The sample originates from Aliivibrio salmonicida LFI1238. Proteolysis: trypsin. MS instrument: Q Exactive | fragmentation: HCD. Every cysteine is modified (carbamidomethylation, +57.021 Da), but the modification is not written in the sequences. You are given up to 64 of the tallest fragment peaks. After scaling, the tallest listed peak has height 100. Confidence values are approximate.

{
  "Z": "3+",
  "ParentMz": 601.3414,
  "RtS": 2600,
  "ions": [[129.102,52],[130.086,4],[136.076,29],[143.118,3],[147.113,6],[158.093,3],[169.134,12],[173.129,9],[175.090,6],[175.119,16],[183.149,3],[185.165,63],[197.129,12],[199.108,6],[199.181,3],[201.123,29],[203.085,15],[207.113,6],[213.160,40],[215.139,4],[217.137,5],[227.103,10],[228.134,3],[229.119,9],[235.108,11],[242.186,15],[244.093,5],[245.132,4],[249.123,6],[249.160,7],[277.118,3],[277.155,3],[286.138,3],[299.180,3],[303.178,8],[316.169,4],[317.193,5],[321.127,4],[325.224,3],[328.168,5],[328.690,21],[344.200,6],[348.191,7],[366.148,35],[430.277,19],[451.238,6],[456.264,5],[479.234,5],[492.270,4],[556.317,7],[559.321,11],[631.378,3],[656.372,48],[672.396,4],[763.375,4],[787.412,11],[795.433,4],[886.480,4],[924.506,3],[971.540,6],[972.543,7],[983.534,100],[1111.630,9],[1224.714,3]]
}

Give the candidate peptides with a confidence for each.
VLMAYLKPVMPELAAR
Reliability: 0.99

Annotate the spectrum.
immonium Y	136.08
y1-NH3	158.09
int PV-CO	169.13
int MA-CO	175.09
y1	175.12
a2	185.17
int PV	197.13
int PE-CO	199.11
int MA	203.09
int AY-CO	207.11
b2	213.16
int LM-CO	217.14
int PE	227.10
int AY	235.11
int LK	242.19
int LM	245.13
int YL-CO	249.16
int YL	277.16
y3-H2O	299.18
int LMA	316.17
y3	317.19
int KPV	325.22
int PVM	328.17
y6++	328.69
b3	344.20
int AYL	348.19
int MAY	366.15
y4	430.28
int KPVM	456.26
int LMAY	479.23
y9++	492.27
y10++	556.32
y5	559.32
y6	656.37
y7	787.41
y14++	795.43
y8	886.48
y9	983.53
y10	1111.63
y11	1224.71